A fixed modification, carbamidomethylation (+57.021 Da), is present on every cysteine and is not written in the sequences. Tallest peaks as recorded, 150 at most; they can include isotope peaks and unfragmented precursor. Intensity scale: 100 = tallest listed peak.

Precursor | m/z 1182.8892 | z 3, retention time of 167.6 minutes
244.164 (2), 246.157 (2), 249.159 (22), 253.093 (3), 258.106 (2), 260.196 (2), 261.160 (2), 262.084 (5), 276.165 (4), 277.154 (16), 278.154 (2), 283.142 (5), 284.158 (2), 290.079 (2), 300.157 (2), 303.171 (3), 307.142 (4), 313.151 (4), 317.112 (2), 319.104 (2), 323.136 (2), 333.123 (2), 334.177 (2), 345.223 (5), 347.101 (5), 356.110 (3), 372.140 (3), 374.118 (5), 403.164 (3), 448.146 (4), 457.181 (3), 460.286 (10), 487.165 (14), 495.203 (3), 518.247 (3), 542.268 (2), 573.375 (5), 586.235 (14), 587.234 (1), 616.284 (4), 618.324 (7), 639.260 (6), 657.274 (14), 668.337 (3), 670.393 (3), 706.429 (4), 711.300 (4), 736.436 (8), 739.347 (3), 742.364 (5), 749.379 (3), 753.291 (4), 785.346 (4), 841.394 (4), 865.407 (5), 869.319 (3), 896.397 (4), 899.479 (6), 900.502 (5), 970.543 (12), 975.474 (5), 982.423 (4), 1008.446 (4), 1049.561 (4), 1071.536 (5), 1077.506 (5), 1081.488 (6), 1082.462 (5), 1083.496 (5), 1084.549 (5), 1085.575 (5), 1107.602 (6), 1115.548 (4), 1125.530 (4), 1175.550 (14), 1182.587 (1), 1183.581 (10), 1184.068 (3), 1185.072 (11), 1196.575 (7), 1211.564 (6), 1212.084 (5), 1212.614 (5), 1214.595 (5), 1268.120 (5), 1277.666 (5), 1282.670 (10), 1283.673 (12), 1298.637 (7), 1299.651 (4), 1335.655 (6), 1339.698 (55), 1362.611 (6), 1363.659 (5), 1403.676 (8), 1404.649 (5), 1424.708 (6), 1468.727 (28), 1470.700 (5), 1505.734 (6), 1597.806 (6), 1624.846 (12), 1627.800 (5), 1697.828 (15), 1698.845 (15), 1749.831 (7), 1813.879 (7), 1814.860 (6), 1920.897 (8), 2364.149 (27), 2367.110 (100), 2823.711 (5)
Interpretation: unassigned

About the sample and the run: The material is from Schistosoma mansoni. Cleavage enzyme: trypsin.